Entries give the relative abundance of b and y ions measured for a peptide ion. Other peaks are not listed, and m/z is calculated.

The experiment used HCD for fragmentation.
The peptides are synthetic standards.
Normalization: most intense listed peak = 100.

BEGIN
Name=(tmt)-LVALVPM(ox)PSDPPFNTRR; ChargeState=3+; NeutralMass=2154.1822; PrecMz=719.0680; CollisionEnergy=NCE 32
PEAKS
ion 175.12: 3 "y1+"
ion 343.25: 2 "b1+"
ion 395.72: 3 "y6++"
ion 442.32: 2 "b2+"
ion 444.25: 100 "y7++"
ion 513.36: 3 "b3+"
ion 626.44: 8 "b4+"
ion 725.51: 20 "b5+"
ion 887.48: 3 "y7+"
ion 1268.71: 3 "b10+"
END

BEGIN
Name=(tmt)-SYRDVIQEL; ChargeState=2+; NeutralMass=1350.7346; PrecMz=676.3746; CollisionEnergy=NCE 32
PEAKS
ion 132.10: 13 "y1+"
ion 261.14: 4 "y2+"
ion 317.20: 5 "b1+"
ion 376.20: 60 "b4++"
ion 389.20: 9 "y3+"
ion 425.73: 13 "b5++"
ion 480.27: 2 "b2+"
ion 482.28: 22 "b6++"
ion 502.29: 2 "y4+"
ion 546.31: 69 "b7++"
ion 601.36: 2 "y5+"
ion 610.83: 100 "b8++"
ion 636.37: 2 "b3+"
ion 751.39: 8 "b4+"
ion 850.46: 4 "b5+"
ion 872.48: 1 "y7+"
ion 963.55: 8 "b6+"
ion 1035.55: 3 "y8+"
ion 1091.60: 6 "b7+"
ion 1220.65: 2 "b8+"
END

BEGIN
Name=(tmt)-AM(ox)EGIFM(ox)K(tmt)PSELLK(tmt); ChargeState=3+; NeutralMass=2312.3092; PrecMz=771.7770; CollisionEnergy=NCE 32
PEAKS
ion 301.21: 25 "b1+"
ion 376.28: 53 "y1+"
ion 448.24: 6 "b2+"
ion 458.29: 9 "y6++"
ion 489.36: 21 "y2+"
ion 577.29: 11 "b3+"
ion 602.44: 24 "y3+"
ion 634.31: 5 "b4+"
ion 636.92: 27 "y7++"
ion 699.88: 27 "b8++"
ion 710.44: 11 "y8++"
ion 731.49: 15 "y4+"
ion 747.39: 13 "b5+"
ion 748.41: 4 "b9++"
ion 783.97: 14 "y9++"
ion 791.92: 3 "b10++"
ion 818.52: 11 "y5+"
ion 840.51: 4 "y10++"
ion 856.44: 8 "b11++"
ion 869.02: 18 "y11++"
ion 894.46: 8 "b6+"
ion 912.99: 4 "b12++"
ion 915.57: 100 "y6+"
ion 933.54: 7 "y12++"
ion 969.53: 11 "b13++"
ion 1007.06: 8 "y13++"
ion 1272.83: 3 "y7+"
END

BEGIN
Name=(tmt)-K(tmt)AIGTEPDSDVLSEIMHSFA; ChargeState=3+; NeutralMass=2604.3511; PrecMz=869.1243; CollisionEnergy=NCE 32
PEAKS
ion 294.22: 3 "b1++"
ion 324.16: 2 "y3+"
ion 329.74: 7 "b2++"
ion 386.28: 13 "b3++"
ion 414.79: 5 "b4++"
ion 461.21: 38 "y4+"
ion 465.31: 10 "b5++"
ion 529.83: 72 "b6++"
ion 578.36: 5 "b7++"
ion 587.43: 2 "b1+"
ion 592.25: 12 "y5+"
ion 635.87: 41 "b8++"
ion 658.47: 3 "b2+"
ion 679.39: 7 "b9++"
ion 705.34: 6 "y6+"
ion 736.90: 100 "b10++"
ion 771.55: 5 "b3+"
ion 774.36: 3 "y14++"
ion 786.44: 82 "b11++"
ion 828.57: 2 "b4+"
ion 834.38: 3 "y7+"
ion 842.98: 52 "b12++"
ion 886.50: 20 "b13++"
ion 921.41: 8 "y8+"
ion 929.62: 3 "b5+"
ion 951.02: 81 "b14++"
ion 1007.56: 46 "b15++"
ion 1034.50: 6 "y9+"
ion 1058.66: 16 "b6+"
ion 1073.08: 25 "b16++"
ion 1133.57: 2 "y10+"
ion 1335.62: 3 "y12+"
ion 1472.80: 2 "b10+"
ion 1547.70: 4 "y14+"
ion 1571.87: 2 "b11+"
END

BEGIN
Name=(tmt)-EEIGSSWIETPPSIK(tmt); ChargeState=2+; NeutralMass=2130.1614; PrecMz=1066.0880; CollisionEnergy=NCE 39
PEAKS
ion 359.21: 22 "b1+"
ion 376.28: 44 "y1+"
ion 488.26: 55 "b2+"
ion 489.36: 13 "y2+"
ion 576.39: 11 "y3+"
ion 601.34: 20 "b3+"
ion 658.36: 16 "b4+"
ion 673.44: 27 "y4+"
ion 745.39: 15 "b5+"
ion 770.50: 100 "y5+"
ion 832.42: 27 "b6+"
ion 871.55: 15 "y6+"
ion 1018.50: 18 "b7+"
ion 1113.67: 4 "y8+"
ion 1131.59: 12 "b8+"
ion 1260.63: 17 "b9+"
ion 1361.68: 8 "b10+"
ion 1386.78: 1 "y10+"
END

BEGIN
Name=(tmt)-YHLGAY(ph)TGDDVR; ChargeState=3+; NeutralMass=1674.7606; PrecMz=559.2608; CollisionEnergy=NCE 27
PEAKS
ion 175.12: 6 "y1+"
ion 265.65: 9 "b2++"
ion 274.19: 100 "y2+"
ion 322.19: 8 "b3++"
ion 350.70: 24 "b4++"
ion 386.22: 18 "b5++"
ion 389.21: 6 "y3+"
ion 393.23: 4 "b1+"
ion 488.69: 6 "y8++"
ion 504.24: 2 "y4+"
ion 507.74: 31 "b6++"
ion 517.20: 14 "y9++"
ion 530.29: 41 "b2+"
ion 558.26: 9 "b7++"
ion 561.26: 15 "y5+"
ion 573.74: 22 "y10++"
ion 586.77: 3 "b8++"
ion 643.38: 12 "b3+"
ion 644.28: 13 "b9++"
ion 662.31: 16 "y6+"
ion 700.40: 5 "b4+"
ion 701.80: 98 "b10++"
ion 771.44: 3 "b5+"
ion 905.34: 10 "y7+"
ion 976.38: 7 "y8+"
ion 1033.40: 10 "y9+"
END

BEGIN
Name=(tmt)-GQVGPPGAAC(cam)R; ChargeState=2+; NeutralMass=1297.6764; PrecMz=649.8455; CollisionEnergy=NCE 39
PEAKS
ion 175.12: 52 "y1+"
ion 287.19: 25 "b1+"
ion 415.25: 96 "b2+"
ion 514.32: 84 "b3+"
ion 571.34: 100 "b4+"
ion 631.30: 19 "y6+"
ion 728.35: 27 "y7+"
ion 785.37: 67 "y8+"
ion 822.47: 24 "b7+"
ion 884.44: 39 "y9+"
ion 893.50: 28 "b8+"
ion 964.54: 21 "b9+"
END

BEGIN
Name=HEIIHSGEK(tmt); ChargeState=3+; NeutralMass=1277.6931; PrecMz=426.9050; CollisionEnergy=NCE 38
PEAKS
ion 267.11: 84 "b2+"
ion 315.67: 18 "b5++"
ion 359.19: 11 "b6++"
ion 376.28: 73 "y1+"
ion 380.19: 99 "b3+"
ion 393.72: 36 "y5++"
ion 493.28: 75 "b4+"
ion 505.32: 18 "y2+"
ion 562.34: 84 "y3+"
ion 649.37: 100 "y4+"
ion 786.43: 18 "y5+"
END

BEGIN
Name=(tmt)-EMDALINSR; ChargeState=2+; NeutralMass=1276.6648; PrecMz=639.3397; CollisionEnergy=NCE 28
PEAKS
ion 175.12: 45 "y1+"
ion 262.15: 15 "y2+"
ion 359.21: 31 "b1+"
ion 376.19: 11 "y3+"
ion 489.28: 8 "y4+"
ion 490.25: 10 "b2+"
ion 602.36: 10 "y5+"
ion 605.28: 91 "b3+"
ion 673.40: 96 "y6+"
ion 676.32: 75 "b4+"
ion 788.43: 17 "y7+"
ion 789.40: 100 "b5+"
ion 902.49: 36 "b6+"
ion 919.47: 35 "y8+"
ion 1016.53: 15 "b7+"
ion 1103.56: 21 "b8+"
END